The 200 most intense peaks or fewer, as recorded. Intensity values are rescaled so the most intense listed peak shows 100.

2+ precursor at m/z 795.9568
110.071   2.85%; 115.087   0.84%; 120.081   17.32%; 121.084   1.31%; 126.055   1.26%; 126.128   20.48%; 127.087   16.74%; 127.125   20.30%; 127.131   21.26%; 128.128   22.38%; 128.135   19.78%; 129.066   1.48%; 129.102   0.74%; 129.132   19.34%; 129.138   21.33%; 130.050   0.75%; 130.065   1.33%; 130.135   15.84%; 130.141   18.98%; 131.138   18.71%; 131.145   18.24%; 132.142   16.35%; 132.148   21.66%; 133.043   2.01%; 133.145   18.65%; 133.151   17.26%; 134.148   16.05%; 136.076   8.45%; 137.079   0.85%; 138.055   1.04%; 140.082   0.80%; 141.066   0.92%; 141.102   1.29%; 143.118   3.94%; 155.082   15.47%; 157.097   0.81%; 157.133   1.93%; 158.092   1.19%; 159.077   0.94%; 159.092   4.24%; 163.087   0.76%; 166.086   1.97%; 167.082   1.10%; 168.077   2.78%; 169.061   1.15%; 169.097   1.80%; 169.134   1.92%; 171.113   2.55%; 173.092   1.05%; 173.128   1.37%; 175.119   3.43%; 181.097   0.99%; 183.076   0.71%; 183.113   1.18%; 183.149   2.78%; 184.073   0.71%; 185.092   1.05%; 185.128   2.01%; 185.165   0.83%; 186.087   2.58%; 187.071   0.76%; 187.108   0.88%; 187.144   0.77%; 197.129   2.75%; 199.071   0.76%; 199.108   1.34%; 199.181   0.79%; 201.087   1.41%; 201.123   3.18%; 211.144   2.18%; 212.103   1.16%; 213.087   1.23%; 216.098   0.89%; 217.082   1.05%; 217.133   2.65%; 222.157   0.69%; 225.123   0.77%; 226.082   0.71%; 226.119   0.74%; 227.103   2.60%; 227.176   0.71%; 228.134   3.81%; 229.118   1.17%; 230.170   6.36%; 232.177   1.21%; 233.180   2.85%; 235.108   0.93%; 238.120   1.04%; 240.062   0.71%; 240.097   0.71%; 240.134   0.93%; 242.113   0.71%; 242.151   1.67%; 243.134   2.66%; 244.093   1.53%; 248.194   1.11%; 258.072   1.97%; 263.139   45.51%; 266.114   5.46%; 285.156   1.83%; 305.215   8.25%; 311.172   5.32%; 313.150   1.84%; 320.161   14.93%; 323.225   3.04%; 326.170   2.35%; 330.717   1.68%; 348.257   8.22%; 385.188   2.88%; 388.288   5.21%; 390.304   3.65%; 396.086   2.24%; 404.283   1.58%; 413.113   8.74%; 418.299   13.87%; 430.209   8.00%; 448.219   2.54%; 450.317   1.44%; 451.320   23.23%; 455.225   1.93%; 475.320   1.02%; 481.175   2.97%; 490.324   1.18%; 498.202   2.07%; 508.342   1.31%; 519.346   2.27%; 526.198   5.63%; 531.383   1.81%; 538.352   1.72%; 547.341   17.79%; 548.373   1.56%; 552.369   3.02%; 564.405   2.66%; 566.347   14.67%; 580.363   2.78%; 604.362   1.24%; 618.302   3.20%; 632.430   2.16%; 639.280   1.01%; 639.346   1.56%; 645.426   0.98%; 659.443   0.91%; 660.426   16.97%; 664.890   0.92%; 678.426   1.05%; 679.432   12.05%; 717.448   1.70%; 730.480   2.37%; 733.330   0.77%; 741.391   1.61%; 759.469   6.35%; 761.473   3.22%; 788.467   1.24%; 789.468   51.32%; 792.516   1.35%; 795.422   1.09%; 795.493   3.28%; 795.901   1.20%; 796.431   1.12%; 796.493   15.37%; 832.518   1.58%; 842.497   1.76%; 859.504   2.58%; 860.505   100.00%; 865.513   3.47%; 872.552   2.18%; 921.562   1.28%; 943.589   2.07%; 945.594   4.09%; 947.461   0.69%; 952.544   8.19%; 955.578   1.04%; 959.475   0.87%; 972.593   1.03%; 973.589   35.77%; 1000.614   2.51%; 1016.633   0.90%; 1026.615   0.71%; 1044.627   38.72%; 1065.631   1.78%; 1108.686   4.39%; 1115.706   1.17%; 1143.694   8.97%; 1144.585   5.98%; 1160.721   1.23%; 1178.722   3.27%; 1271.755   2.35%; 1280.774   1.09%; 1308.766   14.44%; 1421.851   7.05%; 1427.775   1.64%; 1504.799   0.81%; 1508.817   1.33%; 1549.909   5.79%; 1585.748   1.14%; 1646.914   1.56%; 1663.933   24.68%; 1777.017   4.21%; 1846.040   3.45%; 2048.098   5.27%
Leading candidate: [TMTpro]-IEIEAIAVQGPF [secure, 99%]
Mods: a TMTpro tag on the N-terminus
Calculated mass: 1589.8989 Da
Bond coverage: 11 of 11
Source protein: 2-iminobutanoate/2-iminopropanoate deaminase (Rida, P52759)
Observed mass: 1589.899 Da
Order not fixed by the main ion series: none
Explained peaks:
Imm-F: 120.081
Imm-F 13C: 121.084
tag reporter: 126.128
int(GP-CO): 127.087
tag reporter: 127.125
tag reporter: 127.131
tag reporter: 128.128
tag reporter: 128.135
tag reporter: 129.132
tag reporter: 129.138
tag reporter: 130.135
tag reporter: 130.141
tag reporter: 131.138
tag reporter: 131.145
tag reporter: 132.142
tag reporter: 132.148
tag reporter: 133.145
tag reporter: 133.151
tag reporter: 134.148
int(AV-CO): 143.118
int(GP): 155.082
int(AI-CO): 157.133
int(QG-CO): 158.092
y1+: 166.086
int(AV): 171.113
int(EA-CO): 173.092
int(EA-H2O): 183.076
int(AI): 185.128
int(QG): 186.087
int(EA): 201.087
int(EI-H2O): 225.123
int(VQ): 228.134
int(EI): 243.134
y2+: 263.139
int(VQG): 285.156
intact tag: 305.215
y3+: 320.161
a1+: 390.304
b1+: 418.299
y4-H2O+: 430.209
y4+: 448.219
a2+: 519.346
b2+: 547.341
a3+: 632.430
b3+: 660.426
a4+: 761.473
b4+: 789.468
b5-H2O+: 842.497
b5+: 860.505
a6+: 945.594
b6-H2O+: 955.578
b6+: 973.589
a7+: 1016.633
b7-H2O+: 1026.615
b7+: 1044.627
a8+: 1115.706
b8+: 1143.694
b9+: 1271.755

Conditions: The biological source of the sample is Rattus norvegicus. Sample details: material: hippocampus; time: young adult (8 weeks old at start); tmt mix: ethanol gavage and water gavage rats; fraction: 1. Digestion was done with trypsin. Which instrument? Q Exactive HF.